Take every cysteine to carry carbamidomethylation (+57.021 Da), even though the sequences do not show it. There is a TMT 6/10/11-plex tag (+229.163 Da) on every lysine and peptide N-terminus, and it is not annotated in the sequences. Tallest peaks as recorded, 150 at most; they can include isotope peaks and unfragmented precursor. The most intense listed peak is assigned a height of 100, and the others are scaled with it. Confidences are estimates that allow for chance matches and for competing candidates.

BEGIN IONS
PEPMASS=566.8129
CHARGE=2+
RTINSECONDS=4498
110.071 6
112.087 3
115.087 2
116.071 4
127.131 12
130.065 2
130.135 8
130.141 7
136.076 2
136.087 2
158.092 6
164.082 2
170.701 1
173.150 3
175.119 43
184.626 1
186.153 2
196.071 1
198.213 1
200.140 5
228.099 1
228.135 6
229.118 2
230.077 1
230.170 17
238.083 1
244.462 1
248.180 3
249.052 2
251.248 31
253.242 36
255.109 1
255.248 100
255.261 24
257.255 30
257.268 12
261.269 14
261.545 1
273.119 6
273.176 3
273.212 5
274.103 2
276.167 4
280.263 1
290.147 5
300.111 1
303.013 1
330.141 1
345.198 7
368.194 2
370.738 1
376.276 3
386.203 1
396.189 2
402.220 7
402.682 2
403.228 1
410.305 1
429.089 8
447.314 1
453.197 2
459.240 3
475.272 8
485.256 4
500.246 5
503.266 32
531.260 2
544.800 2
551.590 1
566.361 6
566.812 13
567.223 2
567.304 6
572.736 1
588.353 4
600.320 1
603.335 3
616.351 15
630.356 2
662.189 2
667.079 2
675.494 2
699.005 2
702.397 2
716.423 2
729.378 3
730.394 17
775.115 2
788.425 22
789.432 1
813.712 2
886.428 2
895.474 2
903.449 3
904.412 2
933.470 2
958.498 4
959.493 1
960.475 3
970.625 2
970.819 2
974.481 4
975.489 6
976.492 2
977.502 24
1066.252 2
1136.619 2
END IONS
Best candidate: DGTINLDR
Confidence: secure, 99%
Modified residues: only the fixed ones | Chemical formula: C44[13C]4H82N13[15N]O17 | Matched intensity: 36% | Protein match: Fatty acid synthase (A0A3Q2DDZ3) | Taxon: Cyprinodon variegatus
Identified fragments: 112.087 (R-NH3 immonium); 127.131 (tag reporter); 130.135 (tag reporter); 130.141 (tag reporter); 158.092 (y1-NH3); 175.119 (y1); 230.170 (tag ion); 273.119 (y2-NH3); 290.147 (y2); 345.198 (b1); 386.203 (y3-NH3); 402.220 (b2); 403.228 (y3); 475.272 (a3); 485.256 (b3-H2O); 500.246 (y4-NH3); 503.266 (b3); 566.812 (prec 2+); 588.353 (a4); 616.351 (b4); 630.356 (y5); 702.397 (a5); 730.394 (b5); 788.425 (y7); 789.432 (y7 isotope); 958.498 (b7); 959.493 (b7 isotope)

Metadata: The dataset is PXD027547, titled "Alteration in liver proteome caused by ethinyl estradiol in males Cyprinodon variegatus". Species of origin: Cyprinodon variegatus. The sample: run type: fraction series; material: liver; sex: male; TMT mix: 5 ethinyl estradiol 100 ng/L pools and 5 solvent control (DMSO) pools; time: 7 days exposure. Protein cleavage by trypsin. Instrument of acquisition: LTQ Orbitrap Elite.